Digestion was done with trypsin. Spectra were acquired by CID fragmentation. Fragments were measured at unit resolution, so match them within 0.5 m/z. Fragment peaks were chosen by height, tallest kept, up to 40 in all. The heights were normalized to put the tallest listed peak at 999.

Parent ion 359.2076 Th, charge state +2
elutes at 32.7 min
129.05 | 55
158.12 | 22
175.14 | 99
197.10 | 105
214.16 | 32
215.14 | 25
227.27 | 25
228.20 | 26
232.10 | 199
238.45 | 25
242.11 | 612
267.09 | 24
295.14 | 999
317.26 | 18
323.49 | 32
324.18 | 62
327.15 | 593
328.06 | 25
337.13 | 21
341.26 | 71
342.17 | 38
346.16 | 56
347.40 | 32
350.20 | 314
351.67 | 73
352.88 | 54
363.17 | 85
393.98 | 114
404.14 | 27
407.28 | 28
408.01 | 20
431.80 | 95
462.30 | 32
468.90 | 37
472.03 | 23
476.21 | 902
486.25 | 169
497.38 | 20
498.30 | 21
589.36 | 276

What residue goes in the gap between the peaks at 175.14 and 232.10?
Gap 56.96: glycine (G), residue mass 57.02.

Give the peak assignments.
[(175.14, "y1+"), (232.10, "y2+"), (363.17, "y3+"), (476.21, "y4+"), (589.36, "y5+"), (295.14, "y5++"), (129.05, "b2+"), (242.11, "b3+"), (486.25, "b5+"), (158.12, "y1-NH3+"), (346.16, "y3-NH3+"), (337.13, "b4-H2O+"), (350.20, "precursor-H2O++")]

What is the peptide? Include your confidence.
GALIMGR
Certainty: high, 99%
Other candidates: none

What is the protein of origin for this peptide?
Amidohydrolase family protein (NWMN_2479, A0A0H3KJ04), residues 137 to 143.